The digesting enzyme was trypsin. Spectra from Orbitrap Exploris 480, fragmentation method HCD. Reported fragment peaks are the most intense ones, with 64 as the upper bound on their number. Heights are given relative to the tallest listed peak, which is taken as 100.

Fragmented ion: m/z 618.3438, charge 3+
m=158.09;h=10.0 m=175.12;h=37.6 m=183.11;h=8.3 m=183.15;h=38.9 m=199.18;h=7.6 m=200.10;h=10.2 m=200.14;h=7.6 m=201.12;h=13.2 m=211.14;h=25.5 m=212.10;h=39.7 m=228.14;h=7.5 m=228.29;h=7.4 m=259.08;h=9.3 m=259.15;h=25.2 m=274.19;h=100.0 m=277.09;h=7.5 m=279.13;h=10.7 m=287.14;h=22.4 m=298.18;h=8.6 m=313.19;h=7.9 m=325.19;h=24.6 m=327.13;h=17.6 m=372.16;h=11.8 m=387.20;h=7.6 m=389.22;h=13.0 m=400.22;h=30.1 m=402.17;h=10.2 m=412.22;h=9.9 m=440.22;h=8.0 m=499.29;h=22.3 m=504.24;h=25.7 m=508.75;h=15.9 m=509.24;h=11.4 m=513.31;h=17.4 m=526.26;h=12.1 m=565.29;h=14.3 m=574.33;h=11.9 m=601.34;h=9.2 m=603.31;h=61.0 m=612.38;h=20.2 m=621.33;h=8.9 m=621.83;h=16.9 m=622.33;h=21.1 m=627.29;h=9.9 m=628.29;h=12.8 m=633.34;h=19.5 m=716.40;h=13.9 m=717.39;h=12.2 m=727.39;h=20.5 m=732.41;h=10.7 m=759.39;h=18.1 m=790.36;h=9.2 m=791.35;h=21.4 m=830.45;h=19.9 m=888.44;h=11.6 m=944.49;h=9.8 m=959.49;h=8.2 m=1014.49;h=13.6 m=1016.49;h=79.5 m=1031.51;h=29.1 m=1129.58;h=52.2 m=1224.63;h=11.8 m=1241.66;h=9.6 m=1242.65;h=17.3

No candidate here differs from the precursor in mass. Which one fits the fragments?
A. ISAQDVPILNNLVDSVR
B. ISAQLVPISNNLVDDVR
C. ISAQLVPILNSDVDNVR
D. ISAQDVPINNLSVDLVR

Best fit: B

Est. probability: 99%
Annotated peaks: y1-NH3 158.09, y1 175.12, b2-H2O 183.11, b2 201.12, y2 274.19, internal-SAQ 287.14, internal-PIS 298.18, internal-AQL 313.19, y3 389.22, b4 400.22, internal-PISN 412.22, y4 504.24, b5 513.31, internal-PISNN 526.26, y5 603.31, b6 612.38, y11++ 621.33, y6 716.40, y7 830.45, y8 944.49, y9-NH3 1014.49, y9 1031.51, y11-NH3 1224.63, y11 1241.66